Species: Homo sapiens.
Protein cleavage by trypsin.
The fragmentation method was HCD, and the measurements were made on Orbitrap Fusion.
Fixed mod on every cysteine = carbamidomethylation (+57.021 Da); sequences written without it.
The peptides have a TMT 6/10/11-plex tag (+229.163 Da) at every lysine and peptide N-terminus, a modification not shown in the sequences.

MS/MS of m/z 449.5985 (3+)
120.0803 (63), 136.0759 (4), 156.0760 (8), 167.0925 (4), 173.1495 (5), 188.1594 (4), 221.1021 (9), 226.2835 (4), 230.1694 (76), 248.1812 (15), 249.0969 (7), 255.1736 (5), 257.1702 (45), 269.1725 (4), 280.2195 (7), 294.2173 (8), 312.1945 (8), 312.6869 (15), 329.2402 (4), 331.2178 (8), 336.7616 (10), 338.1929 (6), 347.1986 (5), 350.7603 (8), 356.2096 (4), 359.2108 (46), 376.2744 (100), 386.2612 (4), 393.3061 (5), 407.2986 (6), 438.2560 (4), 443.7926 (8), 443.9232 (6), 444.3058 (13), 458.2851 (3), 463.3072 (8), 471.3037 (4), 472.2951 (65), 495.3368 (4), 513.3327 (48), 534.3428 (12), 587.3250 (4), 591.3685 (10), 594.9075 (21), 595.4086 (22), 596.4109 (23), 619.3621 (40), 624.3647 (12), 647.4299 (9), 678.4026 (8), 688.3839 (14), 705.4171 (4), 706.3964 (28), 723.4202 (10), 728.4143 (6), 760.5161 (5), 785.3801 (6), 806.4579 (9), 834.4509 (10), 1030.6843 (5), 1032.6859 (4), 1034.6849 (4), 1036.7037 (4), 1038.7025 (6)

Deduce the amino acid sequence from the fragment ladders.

Precursor m/z = 449.5985, charge = 3+, neutral mass = 1345.774 Da.

Here is the b series, read from the N-terminus and starting from a proton (1.007):
b1 359.2108: +358.2035 = E with the terminal +229.16
b2 472.2951: +113.0843 = L/I
b3 619.3621: +147.0670 = F
b4 706.3964: +87.0343 = S
b5 834.4509: +128.0545 = Q
The whole peptide (MH+ - H2O) lies 494.32 above the last b ion, matching a gap that could be H + K(+229.16)

Partial sequence: ELFSQ[494.32 Da]. L = Leu or Ile.

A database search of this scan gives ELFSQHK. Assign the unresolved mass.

494.32 Da is HK(tmt), whose residues add up to 494.317.
Whole peptide: calculated 1345.776 Da, measured 1345.774.

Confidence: 0.99
Peak annotations: immonium F (120.0803); cleaved tag (230.1694); y2++ (257.1702); y3-NH3++ (312.6869); a1+ (331.2178); b1+ (359.2108); y1+ (376.2744); parent-NH3+++ (443.9232); a2+ (444.3058); b2+ (472.2951); y2+ (513.3327); a3+ (591.3685); b3+ (619.3621); y3-NH3+ (624.3647); a4+ (678.4026); b4-H2O+ (688.3839); b4+ (706.3964); a5+ (806.4579); b5+ (834.4509)